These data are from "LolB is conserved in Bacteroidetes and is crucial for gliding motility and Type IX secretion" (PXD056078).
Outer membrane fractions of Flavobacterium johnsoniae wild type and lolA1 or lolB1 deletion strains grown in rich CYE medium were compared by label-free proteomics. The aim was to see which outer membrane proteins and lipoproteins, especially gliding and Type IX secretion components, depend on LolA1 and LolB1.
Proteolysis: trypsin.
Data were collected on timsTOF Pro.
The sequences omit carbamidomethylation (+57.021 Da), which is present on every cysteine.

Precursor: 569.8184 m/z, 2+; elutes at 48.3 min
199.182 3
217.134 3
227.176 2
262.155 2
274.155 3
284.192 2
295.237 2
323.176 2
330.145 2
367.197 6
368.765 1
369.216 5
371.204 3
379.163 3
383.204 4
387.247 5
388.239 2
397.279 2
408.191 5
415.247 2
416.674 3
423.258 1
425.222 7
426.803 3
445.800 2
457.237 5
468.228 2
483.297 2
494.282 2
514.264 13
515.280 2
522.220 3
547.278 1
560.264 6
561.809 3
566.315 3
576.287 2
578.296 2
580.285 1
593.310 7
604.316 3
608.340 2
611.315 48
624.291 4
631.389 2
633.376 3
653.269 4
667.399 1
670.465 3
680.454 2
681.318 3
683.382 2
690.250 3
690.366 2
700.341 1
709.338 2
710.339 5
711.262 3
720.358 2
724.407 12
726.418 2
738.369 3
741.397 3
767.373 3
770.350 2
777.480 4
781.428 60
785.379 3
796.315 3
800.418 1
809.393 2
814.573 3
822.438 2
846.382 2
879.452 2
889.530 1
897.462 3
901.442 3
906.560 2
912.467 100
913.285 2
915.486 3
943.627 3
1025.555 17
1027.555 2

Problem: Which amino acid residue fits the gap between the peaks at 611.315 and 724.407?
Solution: Delta = 113.092; match: leucine or isoleucine (L/I) (residue mass 113.084).

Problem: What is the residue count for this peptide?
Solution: 10 residues.

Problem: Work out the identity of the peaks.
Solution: 199.18: a2+, 227.18: b2+, 367.20: y3+, 408.19: int PFY, 514.26: y4+, 611.32: y5+, 724.41: y6+, 781.43: y7+, 912.47: y8+, 1025.56: y9+

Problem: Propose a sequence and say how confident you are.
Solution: {"LIMGLPFYGK": "99%"}

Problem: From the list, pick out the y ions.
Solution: y3, y4, y5, y6, y7, y8 and y9.

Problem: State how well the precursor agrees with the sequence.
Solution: m/z (calc) = 569.8201; error = -3.0 ppm.